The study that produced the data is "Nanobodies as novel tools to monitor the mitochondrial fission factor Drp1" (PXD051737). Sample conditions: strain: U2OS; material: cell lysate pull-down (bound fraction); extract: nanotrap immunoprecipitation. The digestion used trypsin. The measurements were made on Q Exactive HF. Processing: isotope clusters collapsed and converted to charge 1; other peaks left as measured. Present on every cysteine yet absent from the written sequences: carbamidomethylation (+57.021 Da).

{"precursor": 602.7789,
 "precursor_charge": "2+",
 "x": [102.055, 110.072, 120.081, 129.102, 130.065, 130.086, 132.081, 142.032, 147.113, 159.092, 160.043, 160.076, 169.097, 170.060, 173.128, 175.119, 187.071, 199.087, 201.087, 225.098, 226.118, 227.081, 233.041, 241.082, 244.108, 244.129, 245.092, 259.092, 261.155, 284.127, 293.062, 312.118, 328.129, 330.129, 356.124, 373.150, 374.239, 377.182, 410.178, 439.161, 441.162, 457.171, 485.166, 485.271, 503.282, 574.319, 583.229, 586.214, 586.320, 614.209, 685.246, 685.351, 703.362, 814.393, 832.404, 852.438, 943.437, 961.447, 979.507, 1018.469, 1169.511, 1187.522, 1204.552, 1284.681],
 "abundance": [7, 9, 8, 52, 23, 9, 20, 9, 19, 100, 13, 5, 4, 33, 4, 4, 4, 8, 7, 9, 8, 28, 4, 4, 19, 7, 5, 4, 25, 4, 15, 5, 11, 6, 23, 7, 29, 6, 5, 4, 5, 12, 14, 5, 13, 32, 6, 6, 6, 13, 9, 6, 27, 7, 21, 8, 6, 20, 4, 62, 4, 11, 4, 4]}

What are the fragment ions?
m/z 147.113: y1
m/z 261.155: y2
m/z 374.239: y3
m/z 503.282: y4
m/z 574.319: y5
m/z 703.362: y6
m/z 832.404: y7
m/z 961.447: y8
m/z 1018.469: y9
m/z 244.108: b2
m/z 373.150: b3
m/z 129.102: y1-H2O
m/z 130.086: y1-NH3
m/z 244.129: y2-NH3
m/z 485.271: y4-H2O
m/z 685.351: y6-H2O
m/z 814.393: y7-H2O
m/z 943.437: y8-H2O
m/z 1204.552: parent
m/z 187.071: int. GE
m/z 201.087: int. EA
m/z 241.082: int. EE-H2O
m/z 259.092: int. EE
m/z 312.118: int. EEA-H2O
m/z 330.129: int. EEA
m/z 102.055: imm. E
m/z 159.092: imm. W

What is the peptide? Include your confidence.
WGEEEAELNK (almost certain, 99%)

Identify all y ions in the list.
y1, y2, y3, y4, y5, y6, y7, y8 and y9.

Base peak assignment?
The peak at m/z 159.092 is the ion imm. W, which here means the immonium ion of tryptophan.

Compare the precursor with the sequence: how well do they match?
Calculated m/z: 602.7777; error: +2.0 ppm.

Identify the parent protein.
Cysteine--tRNA ligase, cytoplasmic (CARS1, P49589), residues 483 to 492.